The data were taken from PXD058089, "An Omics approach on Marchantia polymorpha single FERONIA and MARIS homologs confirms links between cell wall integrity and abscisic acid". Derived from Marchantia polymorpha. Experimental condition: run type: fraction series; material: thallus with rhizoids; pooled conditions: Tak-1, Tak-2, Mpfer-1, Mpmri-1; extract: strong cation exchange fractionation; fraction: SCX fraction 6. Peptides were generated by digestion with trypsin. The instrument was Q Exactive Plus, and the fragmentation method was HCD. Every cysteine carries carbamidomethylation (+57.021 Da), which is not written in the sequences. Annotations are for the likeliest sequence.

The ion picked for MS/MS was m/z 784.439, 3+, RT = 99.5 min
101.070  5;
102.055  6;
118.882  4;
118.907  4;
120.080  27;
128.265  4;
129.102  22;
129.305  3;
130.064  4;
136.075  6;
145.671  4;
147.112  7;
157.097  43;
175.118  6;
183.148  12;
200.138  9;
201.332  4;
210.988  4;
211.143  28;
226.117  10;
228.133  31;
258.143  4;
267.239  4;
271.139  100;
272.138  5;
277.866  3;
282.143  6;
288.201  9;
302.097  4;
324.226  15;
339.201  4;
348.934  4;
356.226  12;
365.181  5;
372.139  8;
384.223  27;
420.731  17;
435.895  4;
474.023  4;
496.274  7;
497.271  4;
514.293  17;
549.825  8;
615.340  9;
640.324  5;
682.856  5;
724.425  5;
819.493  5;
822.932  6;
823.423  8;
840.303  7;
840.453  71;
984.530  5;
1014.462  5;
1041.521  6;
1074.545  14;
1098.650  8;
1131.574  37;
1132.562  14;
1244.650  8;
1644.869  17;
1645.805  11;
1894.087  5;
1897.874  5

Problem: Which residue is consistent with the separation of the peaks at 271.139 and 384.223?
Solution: The two peaks differ by 113.084; this matches leucine or isoleucine (L/I), residue mass 113.084.

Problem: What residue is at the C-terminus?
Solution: Arginine [R].

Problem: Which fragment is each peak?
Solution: 101.070 Q immonium, 102.055 E immonium, 120.080 F immonium, 129.102 a1, 157.097 b1, 175.118 y1, 183.148 LP-CO internal, 200.138 NL-CO internal, 211.143 LP internal, 226.117 PQ internal, 228.133 NL internal, 258.143 IGS internal, 271.139 b2, 288.201 y2, 324.226 LPI internal, 356.226 a3, 384.223 b3, 420.731 y7^2, 497.271 y4-NH3, 514.293 y4, 615.340 y5, 822.932 y15^2, 823.423 y7-NH3, 840.453 y7, 984.530 y18^2, 1074.545 y9, 1131.574 y10, 1244.650 y11, 1644.869 y15

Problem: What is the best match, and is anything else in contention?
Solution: (carb)-LNLPILPTTTIGSFPQTPELR
Assignment confidence: 0.90
Other contenders: -

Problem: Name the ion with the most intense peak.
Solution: The signal at m/z 271.139 is annotated b2: the first 2 residues (LN), charge 1+.

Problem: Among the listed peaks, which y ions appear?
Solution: y1, y2, y4, y5, y7, y9, y10, y11, y15 and y18.

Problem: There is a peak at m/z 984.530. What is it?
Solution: Ion y18^2 is the peak at m/z 984.530: the last 18 residues (PILPTTTIGSFPQTPELR), charge 2+.

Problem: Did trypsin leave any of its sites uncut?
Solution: The peptide contains none.